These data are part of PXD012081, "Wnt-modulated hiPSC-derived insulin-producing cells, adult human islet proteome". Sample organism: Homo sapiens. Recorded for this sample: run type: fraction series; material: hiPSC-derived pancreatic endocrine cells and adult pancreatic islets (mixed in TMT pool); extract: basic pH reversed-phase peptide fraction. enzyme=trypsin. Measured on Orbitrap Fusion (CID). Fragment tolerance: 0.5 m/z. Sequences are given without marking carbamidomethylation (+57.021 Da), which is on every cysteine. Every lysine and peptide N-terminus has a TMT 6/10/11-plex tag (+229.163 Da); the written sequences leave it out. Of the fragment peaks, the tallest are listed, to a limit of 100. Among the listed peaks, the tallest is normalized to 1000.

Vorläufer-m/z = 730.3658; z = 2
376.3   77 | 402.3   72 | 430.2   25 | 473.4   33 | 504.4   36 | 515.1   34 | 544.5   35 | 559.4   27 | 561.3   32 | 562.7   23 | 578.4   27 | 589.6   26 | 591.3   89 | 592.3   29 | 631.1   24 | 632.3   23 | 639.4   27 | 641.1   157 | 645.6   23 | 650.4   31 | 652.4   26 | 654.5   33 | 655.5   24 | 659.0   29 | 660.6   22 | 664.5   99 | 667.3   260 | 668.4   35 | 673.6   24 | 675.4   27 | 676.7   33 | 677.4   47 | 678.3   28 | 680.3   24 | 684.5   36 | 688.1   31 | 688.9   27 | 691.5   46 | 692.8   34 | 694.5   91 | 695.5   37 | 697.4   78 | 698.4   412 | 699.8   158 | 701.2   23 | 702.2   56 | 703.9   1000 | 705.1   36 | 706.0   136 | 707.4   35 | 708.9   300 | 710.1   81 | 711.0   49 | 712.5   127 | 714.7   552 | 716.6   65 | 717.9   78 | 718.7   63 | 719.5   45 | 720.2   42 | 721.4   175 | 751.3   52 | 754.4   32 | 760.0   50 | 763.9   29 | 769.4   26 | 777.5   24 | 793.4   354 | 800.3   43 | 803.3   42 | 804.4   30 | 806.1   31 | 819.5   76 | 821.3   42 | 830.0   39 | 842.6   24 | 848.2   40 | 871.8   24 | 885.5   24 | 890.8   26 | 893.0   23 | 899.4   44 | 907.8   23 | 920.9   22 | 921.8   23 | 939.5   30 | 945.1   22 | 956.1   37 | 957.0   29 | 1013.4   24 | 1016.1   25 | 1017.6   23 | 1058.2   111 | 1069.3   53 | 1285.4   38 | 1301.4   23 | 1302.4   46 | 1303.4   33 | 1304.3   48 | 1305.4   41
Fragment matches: 504.4 is y4 | 667.3 is y5 +Y | 1058.2 is y8 +LYD | 402.3 is b2 +GD | 793.4 is b5 +LYD | 721.4 is parent-H2O^2+ | 668.4 is y5 M+1
Peptide matches: {"GDLYDYISER": 0.90}
PTMs: only the fixed ones
Matched intensity: 15%
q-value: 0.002
Protein match: NUAK family SNF1-like kinase 2 (NUAK2, Q9H093)
Organism: Homo sapiens
Neutral mass: 1458.717 Da
Order taken from the database: G1-D2, L3-D5, I7-R10